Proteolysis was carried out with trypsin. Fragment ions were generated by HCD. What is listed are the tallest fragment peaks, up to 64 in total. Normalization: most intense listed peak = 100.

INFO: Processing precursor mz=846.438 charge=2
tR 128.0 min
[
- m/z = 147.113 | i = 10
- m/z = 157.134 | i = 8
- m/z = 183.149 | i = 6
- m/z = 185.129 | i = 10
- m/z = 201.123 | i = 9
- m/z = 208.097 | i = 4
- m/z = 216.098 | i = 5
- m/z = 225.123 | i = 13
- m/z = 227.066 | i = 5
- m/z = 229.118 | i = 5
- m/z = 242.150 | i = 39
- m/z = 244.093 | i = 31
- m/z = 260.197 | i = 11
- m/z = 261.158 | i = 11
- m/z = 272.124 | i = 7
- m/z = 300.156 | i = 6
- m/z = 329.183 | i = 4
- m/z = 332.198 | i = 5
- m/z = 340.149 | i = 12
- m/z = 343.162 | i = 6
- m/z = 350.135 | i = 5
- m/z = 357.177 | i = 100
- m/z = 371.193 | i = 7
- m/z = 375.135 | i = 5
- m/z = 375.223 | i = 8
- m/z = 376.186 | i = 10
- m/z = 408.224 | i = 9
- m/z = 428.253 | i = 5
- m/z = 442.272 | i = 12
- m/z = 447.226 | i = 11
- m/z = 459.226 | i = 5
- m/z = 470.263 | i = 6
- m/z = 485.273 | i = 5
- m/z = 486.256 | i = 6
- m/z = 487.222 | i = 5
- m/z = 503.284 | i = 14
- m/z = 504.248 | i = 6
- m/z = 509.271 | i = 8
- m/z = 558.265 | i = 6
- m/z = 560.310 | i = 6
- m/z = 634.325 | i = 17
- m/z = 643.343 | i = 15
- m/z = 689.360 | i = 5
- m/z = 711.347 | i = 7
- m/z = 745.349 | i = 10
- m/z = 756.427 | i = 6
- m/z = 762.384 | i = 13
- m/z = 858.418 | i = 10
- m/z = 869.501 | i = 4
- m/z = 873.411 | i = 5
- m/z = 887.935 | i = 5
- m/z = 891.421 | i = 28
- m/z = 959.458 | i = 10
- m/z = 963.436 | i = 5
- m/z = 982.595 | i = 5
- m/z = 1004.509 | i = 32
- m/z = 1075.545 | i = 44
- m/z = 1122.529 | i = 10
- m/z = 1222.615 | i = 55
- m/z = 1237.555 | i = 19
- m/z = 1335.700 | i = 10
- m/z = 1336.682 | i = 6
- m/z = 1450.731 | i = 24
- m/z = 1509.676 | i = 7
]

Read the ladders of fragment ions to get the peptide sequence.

The precursor at m/z 846.438 with charge 2+ has a neutral mass of 1690.861 Da.

y ladder, read from the C-terminal end, beginning with water plus a proton (19.018):
y1 147.113: +128.095 = K
y2 260.197: +113.084 = L/I
y3 375.223: +115.026 = D
y4 503.284: +128.061 = Q
y5 634.325: +131.041 = M
y6 762.384: +128.059 = Q
y7 891.421: +129.037 = E
y8 1004.509: +113.088 = L/I
y9 1075.545: +71.036 = A
y10 1222.615: +147.070 = F
y11 1335.700: +113.085 = L/I
y12 1450.731: +115.031 = D
Difference between MH+ and the last y ion: 241.14 = a gap that fits L/I + Q (order open)

b ions in order from the N-terminus, measured from a proton (1.007):
b2 242.150: +241.143 = a gap that fits L/I + Q (order open)
b3 357.177: +115.027 = D
b4 470.263: +113.086 = L/I

These steps get as far as [241.143]DLFALEQMQDLK, leaving the gaps open. Leu and Ile weigh the same, so both are written L.

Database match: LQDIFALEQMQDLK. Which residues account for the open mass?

- LQ: calculated 241.143, observed 241.143
Whole peptide: calculated 1690.860 Da, measured 1690.861.

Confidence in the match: very strong
Labelled peaks: 147.113 [y1], 260.197 [y2], 375.223 [y3], 503.284 [y4], 634.325 [y5], 762.384 [y6], 891.421 [y7], 1004.509 [y8], 1075.545 [y9], 1222.615 [y10], 1335.700 [y11], 1450.731 [y12], 242.150 [b2], 357.177 [b3], 470.263 [b4], 485.273 [y4-H2O], 486.256 [y4-NH3], 745.349 [y6-NH3], 873.411 [y7-H2O], 225.123 [b2-NH3], 340.149 [b3-NH3], 329.183 [a3], 157.134 [AL-CO internal], 185.129 [AL internal], 201.123 [DI-CO internal], 216.098 [QD-CO internal], 229.118 [DI internal], 244.093 [QD internal], 261.158 [IF internal], 332.198 [IFA internal], 371.193 [LEQ internal], 375.135 [MQD internal], 376.186 [DIF internal], 447.226 [DIFA internal], 504.248 [QDIF internal]